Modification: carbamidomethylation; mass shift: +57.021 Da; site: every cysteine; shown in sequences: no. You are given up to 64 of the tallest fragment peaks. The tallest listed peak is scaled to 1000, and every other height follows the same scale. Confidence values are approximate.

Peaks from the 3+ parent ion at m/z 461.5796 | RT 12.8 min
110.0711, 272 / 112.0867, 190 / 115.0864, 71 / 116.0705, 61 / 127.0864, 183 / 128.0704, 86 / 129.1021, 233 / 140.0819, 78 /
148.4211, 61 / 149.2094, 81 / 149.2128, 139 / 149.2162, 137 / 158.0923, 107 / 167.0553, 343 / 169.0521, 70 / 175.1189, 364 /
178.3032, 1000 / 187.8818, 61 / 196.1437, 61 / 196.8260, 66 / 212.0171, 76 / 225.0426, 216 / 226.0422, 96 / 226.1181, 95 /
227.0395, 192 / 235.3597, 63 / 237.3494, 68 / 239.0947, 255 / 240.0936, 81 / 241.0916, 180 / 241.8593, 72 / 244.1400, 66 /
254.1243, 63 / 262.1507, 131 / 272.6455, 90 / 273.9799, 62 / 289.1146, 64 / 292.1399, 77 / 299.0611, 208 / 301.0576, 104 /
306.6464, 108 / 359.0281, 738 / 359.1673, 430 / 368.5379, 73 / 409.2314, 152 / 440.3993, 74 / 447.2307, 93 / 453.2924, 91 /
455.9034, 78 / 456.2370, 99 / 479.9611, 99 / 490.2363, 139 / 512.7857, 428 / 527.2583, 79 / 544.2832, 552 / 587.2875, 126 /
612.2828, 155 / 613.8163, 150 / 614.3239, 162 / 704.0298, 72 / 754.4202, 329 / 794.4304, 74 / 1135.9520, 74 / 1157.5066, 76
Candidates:
#1 RSDNRPLPQGSR (confidence 0.99)
PTMs: none | Molecular formula: C55H95N23O19 | Calculated mass: 1381.7175 Da | Matched intensity: 35%
Annotation: y5+ 544.2832, b3+ 359.1673, y9++ 512.7857, y1+ 175.1189, y7+ 754.4202, imm R-NH3 112.0867, y11++ isotope 614.3239, b5-NH3+ 612.2828, y11++ 613.8163, y2+ 262.1507, b5-NH3++ 306.6464, y1-NH3+ 158.0923, prec-NH3+++ isotope 456.2370, y4+ 447.2307, y5++ 272.6455, y5-NH3+ 527.2583, prec-NH3+++ 455.9034, b2+ 244.1400

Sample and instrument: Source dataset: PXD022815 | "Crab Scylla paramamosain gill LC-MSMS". Organism(s): Scylla paramamosain. The digestion used trypsin. The fragmentation method was HCD, and the measurements were made on Orbitrap Fusion Lumos.